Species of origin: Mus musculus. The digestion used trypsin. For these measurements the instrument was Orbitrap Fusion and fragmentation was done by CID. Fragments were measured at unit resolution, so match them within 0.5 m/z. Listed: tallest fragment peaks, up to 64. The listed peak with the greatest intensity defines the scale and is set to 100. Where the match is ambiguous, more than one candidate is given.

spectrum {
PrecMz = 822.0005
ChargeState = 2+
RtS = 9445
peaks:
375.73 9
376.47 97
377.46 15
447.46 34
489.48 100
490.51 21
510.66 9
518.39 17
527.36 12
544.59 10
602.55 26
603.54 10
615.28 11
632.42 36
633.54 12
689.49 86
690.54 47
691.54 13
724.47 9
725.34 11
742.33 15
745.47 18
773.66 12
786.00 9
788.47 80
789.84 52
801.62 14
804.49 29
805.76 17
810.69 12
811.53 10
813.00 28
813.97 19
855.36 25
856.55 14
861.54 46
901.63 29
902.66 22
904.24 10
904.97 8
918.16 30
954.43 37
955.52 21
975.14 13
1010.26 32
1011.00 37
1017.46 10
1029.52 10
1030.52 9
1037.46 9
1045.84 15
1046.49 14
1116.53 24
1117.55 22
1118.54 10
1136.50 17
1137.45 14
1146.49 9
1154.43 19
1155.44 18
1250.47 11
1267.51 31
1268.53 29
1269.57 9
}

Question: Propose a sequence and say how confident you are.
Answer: IGDLQSQIVSLLK(tmt)
P(correct): 99%

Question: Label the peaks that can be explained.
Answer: 489.48 is y2 | 376.47 is y1 | 689.49 is y4 | 788.47 is y5 | 690.54 is y4 iso1 | 954.43 is b9 | 1267.51 is b12 | 901.63 is y6 | 1268.53 is b12 iso1 | 813.00 is precursor-H2O^2 | 602.55 is y3 | 855.36 is b8 | 1116.53 is y8 | 490.51 is y2 iso1 | 955.52 is b9 iso1 | 1154.43 is b11 | 1136.50 is b11-H2O | 742.33 is b7 | 377.46 is y1 iso1 | 1137.45 is b11-H2O iso1 | 856.55 is b8 iso1 | 527.36 is b5 | 725.34 is b7-NH3 | 1029.52 is y7 | 603.54 is y3 iso1

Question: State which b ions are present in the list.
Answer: b5, b7, b8, b9, b11 and b12.

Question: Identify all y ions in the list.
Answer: y1, y2, y3, y4, y5, y6, y7 and y8.

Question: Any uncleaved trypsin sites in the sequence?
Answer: Zero.